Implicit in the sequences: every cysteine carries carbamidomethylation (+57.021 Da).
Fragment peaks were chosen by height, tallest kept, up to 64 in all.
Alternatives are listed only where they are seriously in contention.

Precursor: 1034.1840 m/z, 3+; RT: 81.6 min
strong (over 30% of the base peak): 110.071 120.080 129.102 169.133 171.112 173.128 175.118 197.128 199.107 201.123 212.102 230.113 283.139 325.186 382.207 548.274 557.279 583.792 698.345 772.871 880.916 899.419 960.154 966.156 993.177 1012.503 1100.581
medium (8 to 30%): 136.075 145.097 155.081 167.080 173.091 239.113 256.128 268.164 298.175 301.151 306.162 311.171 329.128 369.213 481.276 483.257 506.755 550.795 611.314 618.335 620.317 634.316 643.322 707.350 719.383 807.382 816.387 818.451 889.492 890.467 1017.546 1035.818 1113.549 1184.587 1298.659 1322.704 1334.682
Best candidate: TPVANQSSNLTATQMSFPVQGVHTVAQTVS
Confidence in the match: probable, 90%
Molecular formula: C132H214N38O46S
Mass error: +0.2 ppm
Explained intensity: 34%
Bond coverage: 12 of 29
Protein: AT-rich interactive domain-containing protein 2 (ARID2, Q68CP9)
Position in protein: 653-682
Species: Homo sapiens
Neutral mass: 3099.530 Da
Termini: one end was not made by the enzyme
Identified fragments: 110.071 (imm. H); 120.080 (imm. F); 171.112 (a(2)); 199.107 (b(2)); 268.164 (internal PVA); 283.139 (internal ATQ-H2O); 298.175 (b(3)); 301.151 (internal ATQ); 306.162 (y(3)); 325.186 (internal PVQ); 369.213 (b(4)); 382.207 (internal PVAN); 481.276 (internal PVQGV); 483.257 (b(5)); 611.314 (b(6)); 618.335 (internal PVQGVH); 698.345 (b(7)); 899.419 (b(9)); 1012.503 (b(10)); 1113.549 (b(11)); 1184.587 (b(12)); 1322.704 (y(13))

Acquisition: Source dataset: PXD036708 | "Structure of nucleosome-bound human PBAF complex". The sample material stems from Homo sapiens. Sample details: strain: Expi293F; material: purified recombinant PBAF complex bound to acetylated nucleosome; treatment: DSS cross-linking with ADP-BeF3. Enzyme: trypsin. For these measurements the instrument was Q Exactive and fragmentation was done by HCD.